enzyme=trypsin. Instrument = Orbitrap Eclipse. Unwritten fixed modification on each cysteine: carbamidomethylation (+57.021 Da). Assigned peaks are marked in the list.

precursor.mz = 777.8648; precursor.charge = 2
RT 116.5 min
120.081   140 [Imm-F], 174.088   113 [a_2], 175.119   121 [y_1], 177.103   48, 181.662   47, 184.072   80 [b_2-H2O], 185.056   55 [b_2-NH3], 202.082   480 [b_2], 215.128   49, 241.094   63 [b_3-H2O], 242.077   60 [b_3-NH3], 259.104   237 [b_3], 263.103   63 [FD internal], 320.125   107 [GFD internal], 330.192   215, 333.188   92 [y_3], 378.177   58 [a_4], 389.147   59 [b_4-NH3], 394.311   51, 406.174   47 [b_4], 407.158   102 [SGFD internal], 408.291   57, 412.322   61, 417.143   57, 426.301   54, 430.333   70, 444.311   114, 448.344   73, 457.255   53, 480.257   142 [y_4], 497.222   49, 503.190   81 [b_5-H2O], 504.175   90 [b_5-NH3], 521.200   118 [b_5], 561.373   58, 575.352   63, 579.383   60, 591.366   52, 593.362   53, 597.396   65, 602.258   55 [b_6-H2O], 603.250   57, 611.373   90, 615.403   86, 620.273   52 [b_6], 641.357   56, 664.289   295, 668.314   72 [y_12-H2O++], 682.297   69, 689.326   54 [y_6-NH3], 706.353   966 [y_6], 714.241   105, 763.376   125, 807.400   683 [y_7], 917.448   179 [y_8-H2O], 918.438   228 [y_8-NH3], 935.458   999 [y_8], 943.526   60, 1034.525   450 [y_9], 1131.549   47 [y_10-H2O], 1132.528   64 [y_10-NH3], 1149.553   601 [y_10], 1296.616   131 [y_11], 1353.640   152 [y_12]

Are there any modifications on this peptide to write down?
No reportable modification.

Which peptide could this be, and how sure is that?
NSGFDVQTPEFSAR
Reliability: 0.99

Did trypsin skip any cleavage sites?
No site was missed.

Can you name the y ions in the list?
y1, y3, y4, y6, y7, y8, y9, y10, y11 and y12.